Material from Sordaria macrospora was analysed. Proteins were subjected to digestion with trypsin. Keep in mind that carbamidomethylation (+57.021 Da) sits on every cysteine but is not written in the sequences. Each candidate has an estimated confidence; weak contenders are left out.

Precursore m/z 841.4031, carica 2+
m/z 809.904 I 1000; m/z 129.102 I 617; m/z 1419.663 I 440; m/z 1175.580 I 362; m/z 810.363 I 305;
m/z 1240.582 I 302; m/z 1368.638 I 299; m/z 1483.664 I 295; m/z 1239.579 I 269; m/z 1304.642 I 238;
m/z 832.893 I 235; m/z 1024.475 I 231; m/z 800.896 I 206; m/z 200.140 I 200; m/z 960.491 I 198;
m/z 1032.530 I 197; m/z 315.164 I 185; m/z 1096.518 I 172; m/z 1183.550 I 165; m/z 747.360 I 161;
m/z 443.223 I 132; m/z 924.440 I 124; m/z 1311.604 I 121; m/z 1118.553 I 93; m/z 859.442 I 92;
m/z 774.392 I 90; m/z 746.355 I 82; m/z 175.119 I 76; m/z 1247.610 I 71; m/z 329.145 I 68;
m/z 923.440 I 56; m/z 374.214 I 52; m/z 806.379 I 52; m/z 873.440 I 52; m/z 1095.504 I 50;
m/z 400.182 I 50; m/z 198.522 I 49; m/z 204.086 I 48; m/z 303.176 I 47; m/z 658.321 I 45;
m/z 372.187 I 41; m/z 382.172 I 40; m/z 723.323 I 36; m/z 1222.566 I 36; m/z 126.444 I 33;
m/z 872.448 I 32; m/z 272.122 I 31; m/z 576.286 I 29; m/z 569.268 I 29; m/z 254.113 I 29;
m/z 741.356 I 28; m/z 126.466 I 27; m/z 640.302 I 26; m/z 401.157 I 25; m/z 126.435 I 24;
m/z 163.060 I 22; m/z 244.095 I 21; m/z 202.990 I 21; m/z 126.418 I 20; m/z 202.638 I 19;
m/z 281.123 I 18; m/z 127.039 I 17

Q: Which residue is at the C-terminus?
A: R, arginine.

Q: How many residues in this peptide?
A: 18 residues in total.

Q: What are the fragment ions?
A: 175.119: y1+, 303.176: y3+, 374.214: y4+, 576.286: y6+, 723.323: y7+, 810.363: y8+, 923.440: y9+, 1024.475: y10+, 1239.579: y13+, 200.140: b2+, 315.164: b3+, 372.187: b4+, 443.223: b5+, 658.321: b8+, 872.448: b10+, 746.355: y8-CH4SO+, 859.442: y9-CH4SO+, 960.491: y10-CH4SO+, 1118.553: y12-CH4SO+, 1175.580: y13-CH4SO+, 1222.566: y13-NH3+, 569.268: b7-H2O+, 640.302: b8-H2O+, 741.356: b9-H2O+, 832.893: p-NH3++, 244.095: DGA internal, 1240.582: y13+ 13C

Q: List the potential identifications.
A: AKDGAGSATLSM(+15.99)AMAGAR
Conf.: fairly confident
Lower-ranked matches: AKDGAGSATLSMAM(+15.99)AGAR (doubtful)

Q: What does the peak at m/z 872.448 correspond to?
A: The annotation at m/z 872.448 is b10+, which stands for the first 10 residues (AKDGAGSATL), charge 1+.